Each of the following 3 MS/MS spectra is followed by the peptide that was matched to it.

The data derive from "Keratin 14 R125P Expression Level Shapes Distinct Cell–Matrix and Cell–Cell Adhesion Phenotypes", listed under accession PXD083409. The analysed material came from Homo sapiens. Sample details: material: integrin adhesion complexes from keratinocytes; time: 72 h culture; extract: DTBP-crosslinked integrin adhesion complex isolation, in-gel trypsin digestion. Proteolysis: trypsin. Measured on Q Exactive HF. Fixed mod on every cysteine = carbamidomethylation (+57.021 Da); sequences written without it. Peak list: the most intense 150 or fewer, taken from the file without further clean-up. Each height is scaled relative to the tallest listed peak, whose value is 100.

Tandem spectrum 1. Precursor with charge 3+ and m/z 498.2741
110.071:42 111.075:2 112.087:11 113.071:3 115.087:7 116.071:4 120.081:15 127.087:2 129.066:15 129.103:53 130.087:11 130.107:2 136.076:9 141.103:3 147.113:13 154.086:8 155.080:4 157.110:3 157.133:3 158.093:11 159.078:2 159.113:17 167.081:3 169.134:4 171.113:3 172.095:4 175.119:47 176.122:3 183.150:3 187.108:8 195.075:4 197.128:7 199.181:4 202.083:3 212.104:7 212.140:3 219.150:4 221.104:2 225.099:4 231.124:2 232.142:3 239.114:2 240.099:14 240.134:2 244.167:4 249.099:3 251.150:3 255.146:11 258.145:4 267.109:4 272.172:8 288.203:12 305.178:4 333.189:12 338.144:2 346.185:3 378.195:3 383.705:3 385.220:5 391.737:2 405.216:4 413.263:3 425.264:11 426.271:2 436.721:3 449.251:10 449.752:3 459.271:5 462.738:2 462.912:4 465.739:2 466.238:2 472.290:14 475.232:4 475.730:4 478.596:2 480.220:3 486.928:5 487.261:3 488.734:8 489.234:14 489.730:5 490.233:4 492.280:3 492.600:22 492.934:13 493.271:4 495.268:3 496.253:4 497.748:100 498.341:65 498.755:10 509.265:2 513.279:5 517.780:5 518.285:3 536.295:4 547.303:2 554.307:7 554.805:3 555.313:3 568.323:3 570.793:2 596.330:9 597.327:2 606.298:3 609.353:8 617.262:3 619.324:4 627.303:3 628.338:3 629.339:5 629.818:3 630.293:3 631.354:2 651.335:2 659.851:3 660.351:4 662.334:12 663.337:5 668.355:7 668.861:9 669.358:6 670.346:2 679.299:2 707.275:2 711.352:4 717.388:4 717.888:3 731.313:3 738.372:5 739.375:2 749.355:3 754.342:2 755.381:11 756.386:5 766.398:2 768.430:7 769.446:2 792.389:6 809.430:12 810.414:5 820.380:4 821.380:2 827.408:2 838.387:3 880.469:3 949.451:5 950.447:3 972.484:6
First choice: RVEQIRDHINGR - 99%
What each peak is: 110.07 H immonium; 111.08 H immonium M+1; 112.09 R-NH3 immonium; 120.08 b2-NH3++; 157.11 y1-H2O; 158.09 y1-NH3; 175.12 y1; 176.12 y1 M+1; 232.14 y2; 346.19 y3; 385.22 b3; 391.74 b6++; 449.25 b7++; 449.75 b7++ M+1; 459.27 y4; 480.22 internal DHIN; 492.28 precursor-H2O+++; 492.60 precursor-NH3+++; 492.93 precursor-NH3+++ M+1; 493.27 precursor-NH3+++ M+2; 495.27 b4-H2O; 496.25 b4-NH3; 509.27 b8-NH3++; 513.28 b4; 517.78 b8++; 518.29 b8++ M+1; 596.33 y5; 619.32 y10++; 651.34 b11-NH3++; 659.85 b11++; 660.35 y11-NH3++; 668.86 y11++; 669.36 y11++ M+1; 711.35 y6; 880.47 b7-NH3

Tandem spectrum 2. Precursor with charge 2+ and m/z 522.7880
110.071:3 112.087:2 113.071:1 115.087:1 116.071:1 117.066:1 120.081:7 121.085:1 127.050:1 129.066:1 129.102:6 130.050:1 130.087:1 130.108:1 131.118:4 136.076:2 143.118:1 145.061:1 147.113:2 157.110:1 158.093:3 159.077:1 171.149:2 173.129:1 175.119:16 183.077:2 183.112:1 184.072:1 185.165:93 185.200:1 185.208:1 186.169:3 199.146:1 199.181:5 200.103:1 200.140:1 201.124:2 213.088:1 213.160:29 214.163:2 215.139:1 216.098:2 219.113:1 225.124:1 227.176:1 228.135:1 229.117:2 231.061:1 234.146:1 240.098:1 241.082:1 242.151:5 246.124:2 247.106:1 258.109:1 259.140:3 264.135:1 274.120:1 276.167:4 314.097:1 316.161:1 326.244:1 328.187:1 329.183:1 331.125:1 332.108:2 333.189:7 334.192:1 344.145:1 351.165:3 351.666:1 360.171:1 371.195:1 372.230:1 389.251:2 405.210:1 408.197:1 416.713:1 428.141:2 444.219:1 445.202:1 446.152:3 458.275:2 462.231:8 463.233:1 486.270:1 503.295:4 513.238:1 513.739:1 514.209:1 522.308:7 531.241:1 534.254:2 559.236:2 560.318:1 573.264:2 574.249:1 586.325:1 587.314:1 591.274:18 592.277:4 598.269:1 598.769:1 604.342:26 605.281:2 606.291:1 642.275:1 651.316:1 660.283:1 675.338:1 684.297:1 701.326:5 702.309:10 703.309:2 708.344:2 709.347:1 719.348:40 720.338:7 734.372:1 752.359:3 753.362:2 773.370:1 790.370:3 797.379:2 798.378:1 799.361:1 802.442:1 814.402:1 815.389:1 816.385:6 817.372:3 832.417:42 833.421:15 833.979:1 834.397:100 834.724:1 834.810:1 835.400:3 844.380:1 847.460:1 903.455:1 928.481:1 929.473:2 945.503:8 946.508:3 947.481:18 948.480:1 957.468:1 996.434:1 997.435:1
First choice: VLLQEEGTR - 99%
What each peak is: 112.09 R-NH3 immonium; 157.11 y1-H2O; 158.09 y1-NH3; 159.08 internal GT; 175.12 y1; 185.17 a2; 186.17 a2 M+1; 199.18 internal LL-CO; 213.16 b2; 214.16 b2 M+1; 227.18 internal LL; 240.10 internal QE-H2O; 242.15 internal LQ; 258.11 internal QE; 259.14 y2-NH3; 276.17 y2; 316.16 y3-NH3; 326.24 b3; 333.19 y3; 334.19 y3 M+1; 351.17 y6-H2O++; 351.67 y6-H2O++ M+1; 360.17 y6++; 371.20 internal LQE; 408.20 y7-NH3++; 416.71 y7++; 444.22 y4-H2O; 445.20 y4-NH3; 462.23 y4; 463.23 y4 M+1; 573.26 y5-H2O; 574.25 y5-NH3; 591.27 y5; 592.28 y5 M+1; 701.33 y6-H2O; 702.31 y6-NH3; 703.31 y6-NH3 M+1; 814.40 y7-H2O; 815.39 y7-NH3; 832.42 y7; 833.42 y7 M+1; 928.48 y8-NH3; 945.50 y8; 946.51 y8 M+1

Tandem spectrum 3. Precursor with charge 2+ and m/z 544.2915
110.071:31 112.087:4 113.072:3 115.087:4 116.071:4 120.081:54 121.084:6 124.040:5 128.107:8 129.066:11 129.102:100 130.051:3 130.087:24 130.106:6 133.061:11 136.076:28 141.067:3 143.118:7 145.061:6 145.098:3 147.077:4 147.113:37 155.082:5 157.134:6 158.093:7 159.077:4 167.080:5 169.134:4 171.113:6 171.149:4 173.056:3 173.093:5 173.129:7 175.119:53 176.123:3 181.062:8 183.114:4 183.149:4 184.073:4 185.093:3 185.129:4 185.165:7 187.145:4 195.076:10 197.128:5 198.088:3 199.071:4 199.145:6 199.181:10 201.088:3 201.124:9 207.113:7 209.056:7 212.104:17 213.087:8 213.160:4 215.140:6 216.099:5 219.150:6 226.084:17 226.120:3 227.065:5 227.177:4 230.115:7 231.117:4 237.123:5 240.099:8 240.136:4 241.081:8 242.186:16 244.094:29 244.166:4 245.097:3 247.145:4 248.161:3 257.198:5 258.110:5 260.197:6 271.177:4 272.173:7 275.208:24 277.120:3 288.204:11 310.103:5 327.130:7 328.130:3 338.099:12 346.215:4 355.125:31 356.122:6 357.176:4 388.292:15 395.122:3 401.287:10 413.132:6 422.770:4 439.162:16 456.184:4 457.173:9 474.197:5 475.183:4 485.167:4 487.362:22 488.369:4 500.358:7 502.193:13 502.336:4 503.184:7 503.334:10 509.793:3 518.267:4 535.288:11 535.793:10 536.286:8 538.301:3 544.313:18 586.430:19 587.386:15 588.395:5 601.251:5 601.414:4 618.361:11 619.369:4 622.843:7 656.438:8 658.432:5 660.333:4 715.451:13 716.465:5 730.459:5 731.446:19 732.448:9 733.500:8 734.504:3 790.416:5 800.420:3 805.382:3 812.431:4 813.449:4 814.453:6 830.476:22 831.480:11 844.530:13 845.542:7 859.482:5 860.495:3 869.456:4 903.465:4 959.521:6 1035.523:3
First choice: NNEEVTLIR - 90%
What each peak is: 112.09 R-NH3 immonium; 158.09 y1-NH3; 175.12 y1; 176.12 y1 M+1; 271.18 y2-NH3; 288.20 y2; 401.29 y3; 502.34 y4; 535.29 precursor-H2O++; 535.79 precursor-H2O++ M+1; 859.48 y7